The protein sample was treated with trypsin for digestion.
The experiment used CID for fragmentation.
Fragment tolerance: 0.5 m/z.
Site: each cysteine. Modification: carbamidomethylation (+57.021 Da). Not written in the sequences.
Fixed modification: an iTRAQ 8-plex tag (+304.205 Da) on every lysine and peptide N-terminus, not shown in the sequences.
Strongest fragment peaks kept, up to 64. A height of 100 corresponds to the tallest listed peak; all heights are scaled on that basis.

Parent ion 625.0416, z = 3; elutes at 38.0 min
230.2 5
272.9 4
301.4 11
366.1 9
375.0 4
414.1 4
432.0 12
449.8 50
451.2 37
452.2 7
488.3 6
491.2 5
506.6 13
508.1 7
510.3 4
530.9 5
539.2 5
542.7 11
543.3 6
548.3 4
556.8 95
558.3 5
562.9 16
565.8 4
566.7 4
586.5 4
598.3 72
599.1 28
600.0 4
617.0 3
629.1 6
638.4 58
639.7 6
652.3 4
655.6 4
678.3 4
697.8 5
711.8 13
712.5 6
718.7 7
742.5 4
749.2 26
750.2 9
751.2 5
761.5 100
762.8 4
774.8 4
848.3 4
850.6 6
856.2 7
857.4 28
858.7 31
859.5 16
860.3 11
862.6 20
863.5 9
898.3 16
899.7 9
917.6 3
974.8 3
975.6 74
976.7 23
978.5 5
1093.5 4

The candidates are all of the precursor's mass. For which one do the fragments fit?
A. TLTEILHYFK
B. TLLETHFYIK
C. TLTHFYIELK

A
How many b and y ions does each candidate match? 14 for A, 8 for B and 4 for C.

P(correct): 99%
Peak labels:
| m/z | ion |
|---|---|
| 451.2 | y1+ |
| 598.3 | y2+ |
| 761.5 | y3+ |
| 898.3 | y4+ |
| 449.8 | y4++ |
| 506.6 | y5++ |
| 562.9 | y6++ |
| 749.2 | b4+ |
| 862.6 | b5+ |
| 432.0 | b5++ |
| 975.6 | b6+ |
| 488.3 | b6++ |
| 556.8 | b7++ |
| 638.4 | b8++ |
| 711.8 | b9++ |
| 491.2 | a2+ |
| 452.2 | y1+ isotope |
| 599.1 | y2+ isotope |
| 750.2 | b4+ isotope |
| 863.5 | b5+ isotope |
| 976.7 | b6+ isotope |